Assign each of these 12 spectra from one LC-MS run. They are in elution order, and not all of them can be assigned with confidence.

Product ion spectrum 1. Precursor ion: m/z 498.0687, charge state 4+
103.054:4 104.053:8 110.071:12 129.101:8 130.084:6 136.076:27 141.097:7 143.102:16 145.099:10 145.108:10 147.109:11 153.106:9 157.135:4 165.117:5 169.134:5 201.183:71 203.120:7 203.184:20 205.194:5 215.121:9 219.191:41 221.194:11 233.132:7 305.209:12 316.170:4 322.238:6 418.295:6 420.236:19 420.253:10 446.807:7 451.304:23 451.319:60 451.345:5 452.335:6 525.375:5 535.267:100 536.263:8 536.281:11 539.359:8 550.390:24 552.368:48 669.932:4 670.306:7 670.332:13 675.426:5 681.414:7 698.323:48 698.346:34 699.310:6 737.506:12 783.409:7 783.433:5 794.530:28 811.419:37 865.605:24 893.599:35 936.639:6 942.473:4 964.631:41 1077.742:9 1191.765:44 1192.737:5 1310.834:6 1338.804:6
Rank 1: [+304.2054]-K[+304.2054]GVAINFVTK[+304.2054] - 99%
PTMs: an iTRAQ 8-plex tag on the N-terminus, an iTRAQ 8-plex tag on K1 and an iTRAQ 8-plex tag on K10; Formula: C71[13C]21H157N22[15N]3O22; Monoisotopic mass: 1988.2551 Da; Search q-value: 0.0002
Assignments: {"cleaved tag": 305.21, "y1": 451.32, "b5^2+": 539.36, "y2": 552.37, "b7^2+": 669.93, "b1": 737.51, "b2": 794.53, "a3": 865.61, "b3": 893.60, "a4": 936.64, "b4": 964.63, "b5": 1077.74, "b6": 1191.77}

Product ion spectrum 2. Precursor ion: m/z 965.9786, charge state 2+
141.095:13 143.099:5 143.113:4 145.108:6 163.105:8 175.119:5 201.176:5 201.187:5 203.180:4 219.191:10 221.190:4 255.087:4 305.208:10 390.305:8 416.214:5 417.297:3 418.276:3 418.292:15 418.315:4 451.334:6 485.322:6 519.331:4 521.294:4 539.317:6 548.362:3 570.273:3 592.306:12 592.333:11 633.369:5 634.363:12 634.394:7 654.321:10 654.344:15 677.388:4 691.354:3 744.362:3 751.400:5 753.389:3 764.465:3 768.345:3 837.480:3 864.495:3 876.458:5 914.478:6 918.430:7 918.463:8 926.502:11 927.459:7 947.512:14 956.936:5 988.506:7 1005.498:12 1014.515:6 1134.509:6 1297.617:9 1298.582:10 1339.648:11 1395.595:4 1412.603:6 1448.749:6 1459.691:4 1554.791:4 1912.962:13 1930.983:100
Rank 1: [+304.2054]-LTDYESPGGDAAFQR - 90%
PTMs: an iTRAQ 8-plex tag on the N-terminus; Formula: C77[13C]7H127N22[15N]O29; Monoisotopic mass: 1929.9375 Da; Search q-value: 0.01
Assignments: {"y1": 175.12, "cleaved tag": 305.21, "a1": 390.31, "b1": 418.29, "b2": 519.33, "y5": 592.31, "b3": 634.36, "y9": 918.43, "y11": 1134.51, "b10": 1339.65, "y13-17": 1395.60, "y13": 1412.60}

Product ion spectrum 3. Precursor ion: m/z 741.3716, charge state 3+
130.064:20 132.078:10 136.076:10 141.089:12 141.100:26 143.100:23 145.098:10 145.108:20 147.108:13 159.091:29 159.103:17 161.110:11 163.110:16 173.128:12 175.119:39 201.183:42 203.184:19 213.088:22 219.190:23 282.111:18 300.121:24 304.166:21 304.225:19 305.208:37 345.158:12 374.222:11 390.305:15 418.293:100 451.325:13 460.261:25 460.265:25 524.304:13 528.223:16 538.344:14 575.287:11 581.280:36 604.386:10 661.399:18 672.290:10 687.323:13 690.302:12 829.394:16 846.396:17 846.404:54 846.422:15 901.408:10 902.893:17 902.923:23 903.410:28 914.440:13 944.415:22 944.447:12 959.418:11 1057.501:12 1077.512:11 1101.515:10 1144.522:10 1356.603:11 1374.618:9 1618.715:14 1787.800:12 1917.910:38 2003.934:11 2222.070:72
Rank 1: [+304.2054]-IWGTSPDSIDAAEDRER - 99%
PTMs: an iTRAQ 8-plex tag on the N-terminus; Formula: C87[13C]7H148N27[15N]O34; Monoisotopic mass: 2221.0918 Da; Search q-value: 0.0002
Assignments: {"imm. W": 159.09, "y1": 175.12, "int(SPD-18)": 282.11, "int(SPD)": 300.12, "y2": 304.17, "int(WGT)": 345.16, "a1": 390.31, "b1": 418.29, "y3": 460.26, "y4": 575.29, "y10^2+": 581.28, "b2": 604.39, "b3": 661.40, "y12^2+": 687.32, "y7-17": 829.39, "y7": 846.40, "y16^2+": 902.92, "y8-17": 944.42, "y9-17": 1057.50, "y10-17": 1144.52, "y12-17": 1356.60, "y15": 1618.72, "y16-17": 1787.80}

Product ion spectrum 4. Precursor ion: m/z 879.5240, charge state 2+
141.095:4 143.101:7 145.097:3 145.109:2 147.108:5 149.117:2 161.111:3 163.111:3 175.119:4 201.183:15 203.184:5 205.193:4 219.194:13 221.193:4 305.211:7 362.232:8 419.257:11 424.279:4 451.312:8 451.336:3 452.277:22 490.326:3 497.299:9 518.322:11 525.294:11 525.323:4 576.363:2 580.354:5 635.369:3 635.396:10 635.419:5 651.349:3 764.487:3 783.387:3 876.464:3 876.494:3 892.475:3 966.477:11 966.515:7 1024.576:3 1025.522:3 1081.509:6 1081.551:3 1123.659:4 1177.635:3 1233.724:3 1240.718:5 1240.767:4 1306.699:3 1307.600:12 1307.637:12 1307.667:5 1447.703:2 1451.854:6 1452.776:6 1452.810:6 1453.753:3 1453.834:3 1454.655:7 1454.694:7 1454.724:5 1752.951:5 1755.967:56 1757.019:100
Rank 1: [+304.2054]-NVPYVFVPSK[+304.2054] - 90%
PTMs: an iTRAQ 8-plex tag on the N-terminus and an iTRAQ 8-plex tag on K10; Formula: C70[13C]14H132N18[15N]2O20; Monoisotopic mass: 1757.0337 Da; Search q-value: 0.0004
Assignments: {"cleaved tag": 305.21, "b1": 419.26, "y1": 451.31, "a2": 490.33, "b2": 518.32, "y3": 635.40, "b6": 1024.58, "b7": 1123.66, "y8": 1240.72}

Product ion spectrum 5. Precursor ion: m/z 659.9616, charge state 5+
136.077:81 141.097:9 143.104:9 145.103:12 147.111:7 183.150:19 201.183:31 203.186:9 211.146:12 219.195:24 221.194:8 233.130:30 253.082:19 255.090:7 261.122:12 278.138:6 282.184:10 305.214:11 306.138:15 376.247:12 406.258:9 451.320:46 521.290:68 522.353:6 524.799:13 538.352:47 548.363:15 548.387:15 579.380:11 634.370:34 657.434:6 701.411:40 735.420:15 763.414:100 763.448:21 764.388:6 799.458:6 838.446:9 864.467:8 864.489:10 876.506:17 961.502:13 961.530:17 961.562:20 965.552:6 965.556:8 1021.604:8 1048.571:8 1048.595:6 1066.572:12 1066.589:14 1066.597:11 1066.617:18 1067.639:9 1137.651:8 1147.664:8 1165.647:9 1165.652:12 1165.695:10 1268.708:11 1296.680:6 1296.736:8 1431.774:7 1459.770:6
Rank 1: [+304.2054]-TDLEIPIAIRPTSETVMYPYYSK[+304.2054] - 90%
PTMs: an iTRAQ 8-plex tag on the N-terminus and an iTRAQ 8-plex tag on K23; Formula: C137[13C]14H239N33[15N]2O44S; Monoisotopic mass: 3294.7671 Da; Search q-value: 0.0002
Assignments: {"imm. Y": 136.08, "int(IP-28)": 183.15, "int(IP)": 211.15, "int(YP-28)": 233.13, "int(YP)": 261.12, "cleaved tag": 305.21, "b1": 406.26, "y1": 451.32, "b2": 521.29, "y2": 538.35, "b3": 634.37, "y3": 701.41, "a4": 735.42, "b4": 763.41, "y4": 864.47, "b5": 876.51, "y5": 961.53}

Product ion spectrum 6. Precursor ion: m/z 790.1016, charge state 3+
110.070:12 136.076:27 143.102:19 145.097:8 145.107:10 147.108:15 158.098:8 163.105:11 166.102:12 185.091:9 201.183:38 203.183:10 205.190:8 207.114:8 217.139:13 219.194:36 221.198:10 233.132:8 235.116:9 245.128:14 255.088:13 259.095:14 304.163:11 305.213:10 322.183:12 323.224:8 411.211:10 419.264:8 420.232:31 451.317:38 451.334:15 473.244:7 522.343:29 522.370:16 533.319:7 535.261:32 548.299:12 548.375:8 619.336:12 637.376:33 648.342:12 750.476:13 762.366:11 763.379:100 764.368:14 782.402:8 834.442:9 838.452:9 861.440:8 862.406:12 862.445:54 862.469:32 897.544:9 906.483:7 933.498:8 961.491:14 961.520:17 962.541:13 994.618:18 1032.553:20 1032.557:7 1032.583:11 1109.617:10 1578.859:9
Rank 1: [+304.2054]-DDIDVVAINDPFIDAK[+304.2054] - 99%
PTMs: an iTRAQ 8-plex tag on the N-terminus and an iTRAQ 8-plex tag on K16; Formula: C92[13C]14H170N24[15N]2O34; Monoisotopic mass: 2367.2783 Da; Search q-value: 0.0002
Assignments: {"cleaved tag": 305.21, "b1": 420.23, "y1": 451.32, "b2": 535.26, "y3": 637.38, "b3": 648.34, "y4": 750.48, "b4": 763.38, "b5": 862.45, "y5": 897.54, "b6": 961.52, "b7": 1032.55, "y7": 1109.62}

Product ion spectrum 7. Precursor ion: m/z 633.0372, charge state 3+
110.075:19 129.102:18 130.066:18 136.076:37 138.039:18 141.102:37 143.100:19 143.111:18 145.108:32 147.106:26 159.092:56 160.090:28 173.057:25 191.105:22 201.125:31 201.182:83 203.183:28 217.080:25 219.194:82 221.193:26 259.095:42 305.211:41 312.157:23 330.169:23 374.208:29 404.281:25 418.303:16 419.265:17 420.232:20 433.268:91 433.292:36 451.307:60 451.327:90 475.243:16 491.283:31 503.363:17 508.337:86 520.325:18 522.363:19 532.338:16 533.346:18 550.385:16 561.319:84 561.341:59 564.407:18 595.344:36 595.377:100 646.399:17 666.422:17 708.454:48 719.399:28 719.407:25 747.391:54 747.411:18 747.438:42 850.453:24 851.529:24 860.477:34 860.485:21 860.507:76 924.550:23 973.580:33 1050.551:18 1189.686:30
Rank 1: [+304.2054]-QQWLLSELSGK[+304.2054] - 99%
PTMs: an iTRAQ 8-plex tag on the N-terminus and an iTRAQ 8-plex tag on K11; Formula: C72[13C]14H141N21[15N]2O24; Monoisotopic mass: 1896.0930 Da; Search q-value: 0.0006
Assignments: {"imm. W": 159.09, "cleaved tag": 305.21, "b1": 433.27, "y1": 451.33, "y2": 508.34, "b2": 561.32, "y3": 595.38, "y4": 708.45, "a3": 719.41, "b3": 747.41, "b4": 860.49, "b5": 973.58}

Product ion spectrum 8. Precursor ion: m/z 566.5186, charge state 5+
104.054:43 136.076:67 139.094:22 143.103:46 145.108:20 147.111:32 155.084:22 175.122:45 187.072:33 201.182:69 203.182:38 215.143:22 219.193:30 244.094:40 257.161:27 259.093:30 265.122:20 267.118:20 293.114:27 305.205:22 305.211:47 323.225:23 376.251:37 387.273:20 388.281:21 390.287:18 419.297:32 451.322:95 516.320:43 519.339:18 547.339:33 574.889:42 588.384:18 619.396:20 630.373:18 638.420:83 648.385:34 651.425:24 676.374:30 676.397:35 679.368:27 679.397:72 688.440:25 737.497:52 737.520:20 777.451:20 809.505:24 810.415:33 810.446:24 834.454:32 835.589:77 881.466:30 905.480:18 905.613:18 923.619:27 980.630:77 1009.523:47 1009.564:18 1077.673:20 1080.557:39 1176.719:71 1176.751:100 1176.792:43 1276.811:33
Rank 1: [+304.2054]-K[+304.2054]VSGPVVVADGMAGAAMYELVR - 99%
PTMs: an iTRAQ 8-plex tag on the N-terminus and an iTRAQ 8-plex tag on K1; Formula: C111[13C]14H210N32[15N]2O35S2; Monoisotopic mass: 2827.5550 Da; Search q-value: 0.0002
Assignments: {"imm. M": 104.05, "imm. Y": 136.08, "y1": 175.12, "int(ADG)": 244.09, "y2-17": 257.16, "y3": 387.27, "y4": 516.32, "b7^2+": 638.42, "y5": 679.37, "b1": 737.52, "b11^2+": 809.51, "y6": 810.42, "y7": 881.47, "b3-18": 905.61, "b3": 923.62, "b4": 980.63, "y9": 1009.52, "b5": 1077.67, "y10": 1080.56, "b6": 1176.75}

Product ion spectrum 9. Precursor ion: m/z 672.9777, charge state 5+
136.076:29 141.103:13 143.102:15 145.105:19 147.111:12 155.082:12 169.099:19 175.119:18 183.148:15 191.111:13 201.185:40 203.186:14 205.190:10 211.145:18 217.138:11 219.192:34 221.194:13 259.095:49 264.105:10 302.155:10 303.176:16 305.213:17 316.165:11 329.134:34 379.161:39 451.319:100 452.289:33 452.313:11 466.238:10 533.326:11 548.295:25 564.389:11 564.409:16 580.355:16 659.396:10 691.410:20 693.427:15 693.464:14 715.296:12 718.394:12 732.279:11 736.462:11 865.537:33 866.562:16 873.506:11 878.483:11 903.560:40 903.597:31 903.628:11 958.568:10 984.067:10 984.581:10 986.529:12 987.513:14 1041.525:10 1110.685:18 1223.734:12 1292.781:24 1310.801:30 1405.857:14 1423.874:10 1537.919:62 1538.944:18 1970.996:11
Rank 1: [+304.2054]-K[+304.2054]EPFISLNPFGQVPAFEDGDLK[+304.2054] - 45%; else [+304.2054]-K[+304.2054]EPFLSLNPFGQVPAFEDGDLK[+304.2054] - 45%
Assignments (first sequence): {"cleaved tag": 305.21, "int(PAF)": 316.17, "y1": 451.32, "y2": 564.41, "y4": 736.46, "b2": 866.56, "b12^2+": 984.07, "b4": 1110.69, "b6-18": 1292.78, "b6": 1310.80, "b7-18": 1405.86, "b7": 1423.87, "b8": 1537.92}

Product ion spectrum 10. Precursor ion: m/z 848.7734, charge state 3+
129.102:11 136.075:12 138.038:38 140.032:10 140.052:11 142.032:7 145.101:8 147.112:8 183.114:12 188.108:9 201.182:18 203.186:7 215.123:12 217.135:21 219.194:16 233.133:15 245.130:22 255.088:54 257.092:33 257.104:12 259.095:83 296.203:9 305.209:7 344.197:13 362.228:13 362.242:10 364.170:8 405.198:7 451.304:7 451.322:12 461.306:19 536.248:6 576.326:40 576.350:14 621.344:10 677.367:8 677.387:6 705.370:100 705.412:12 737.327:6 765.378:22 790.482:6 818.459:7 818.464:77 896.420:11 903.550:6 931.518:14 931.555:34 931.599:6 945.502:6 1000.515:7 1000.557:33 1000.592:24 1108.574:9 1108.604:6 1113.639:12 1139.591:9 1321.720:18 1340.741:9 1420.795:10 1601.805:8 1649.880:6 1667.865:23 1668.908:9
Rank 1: [+304.2054]-DVMDMVLVTQYFDTMK[+304.2054] - 90%
PTMs: an iTRAQ 8-plex tag on the N-terminus and an iTRAQ 8-plex tag on K16; Formula: C99[13C]14H182N24[15N]2O33S3; Monoisotopic mass: 2543.2935 Da; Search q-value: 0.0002
Assignments: {"imm. Y": 136.08, "y1": 451.32, "b4": 765.38, "b5": 896.42, "y5": 945.50, "b7": 1108.57}

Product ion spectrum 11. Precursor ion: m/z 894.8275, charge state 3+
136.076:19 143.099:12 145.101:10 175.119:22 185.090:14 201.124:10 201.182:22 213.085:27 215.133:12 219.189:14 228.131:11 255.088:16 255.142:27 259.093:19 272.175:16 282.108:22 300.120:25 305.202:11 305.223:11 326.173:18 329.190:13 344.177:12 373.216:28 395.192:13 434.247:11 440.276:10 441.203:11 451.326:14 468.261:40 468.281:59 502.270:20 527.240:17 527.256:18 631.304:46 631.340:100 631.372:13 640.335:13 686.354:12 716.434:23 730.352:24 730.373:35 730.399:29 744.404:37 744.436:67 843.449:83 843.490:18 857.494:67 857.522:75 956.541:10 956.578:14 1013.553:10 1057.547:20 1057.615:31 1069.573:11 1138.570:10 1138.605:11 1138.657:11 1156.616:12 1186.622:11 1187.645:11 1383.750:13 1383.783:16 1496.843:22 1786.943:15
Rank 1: [+304.2054]-YYILPDSLNLETLLVEETPR - 99%
PTMs: an iTRAQ 8-plex tag on the N-terminus; Formula: C116[13C]7H196N27[15N]O38; Monoisotopic mass: 2681.4471 Da; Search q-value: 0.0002
Assignments: {"imm. Y": 136.08, "y1": 175.12, "int(SL)": 201.12, "y2-17": 255.14, "int(EE)": 259.09, "y2": 272.18, "int(PDS-18)": 282.11, "int(PDS)": 300.12, "int(LPD)": 326.17, "y3": 373.22, "a1": 440.28, "b1": 468.28, "y4": 502.27, "y5": 631.30, "b2": 631.34, "int(PDSLNL)": 640.34, "a3": 716.43, "y6": 730.37, "b3": 744.44, "y7": 843.45, "b4": 857.49, "y8": 956.54, "b6": 1069.57, "b7-18": 1138.61, "b7": 1156.62, "y10": 1186.62, "b9": 1383.75, "b10": 1496.84}

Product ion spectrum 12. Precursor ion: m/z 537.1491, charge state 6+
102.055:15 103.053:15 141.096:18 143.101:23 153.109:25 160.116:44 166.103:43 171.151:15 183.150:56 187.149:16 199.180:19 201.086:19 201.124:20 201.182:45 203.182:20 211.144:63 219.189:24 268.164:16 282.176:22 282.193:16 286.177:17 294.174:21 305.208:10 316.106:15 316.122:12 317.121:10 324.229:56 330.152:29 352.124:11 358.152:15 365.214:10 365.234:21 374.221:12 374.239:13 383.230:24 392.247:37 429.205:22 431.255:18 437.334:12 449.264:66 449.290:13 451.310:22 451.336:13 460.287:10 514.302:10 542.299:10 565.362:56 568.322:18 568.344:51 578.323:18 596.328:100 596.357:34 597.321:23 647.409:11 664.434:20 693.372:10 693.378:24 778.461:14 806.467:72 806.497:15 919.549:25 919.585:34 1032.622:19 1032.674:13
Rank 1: [+304.2054]-SGFPILIIAEDIEQEPLATLVVNK[+304.2054] - 90%
PTMs: an iTRAQ 8-plex tag on the N-terminus and an iTRAQ 8-plex tag on K24; Formula: C134[13C]14H245N33[15N]2O43; Monoisotopic mass: 3216.8471 Da; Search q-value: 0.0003
Assignments: {"imm. E": 102.06, "int(LAT-18)": 268.16, "int(LAT)": 286.18, "int(PLAT)": 383.23, "b1": 392.25, "b2-18": 431.26, "b2": 449.26, "y1": 451.31, "y2": 565.36, "a3": 568.34, "b3-18": 578.32, "b3": 596.33, "y3-17": 647.41, "y3": 664.43, "b4": 693.38, "b5": 806.47, "b6": 919.55, "b7": 1032.62}

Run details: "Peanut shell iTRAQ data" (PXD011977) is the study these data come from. Origin (species): Arachis hypogaea. Conditions of this sample: run type: fraction series; material: shell; extract: high-pH reversed-phase peptide fraction; itraq channels: mixed treatment conditions. The protease here was trypsin. What were the spectra measured on? TripleTOF 5600.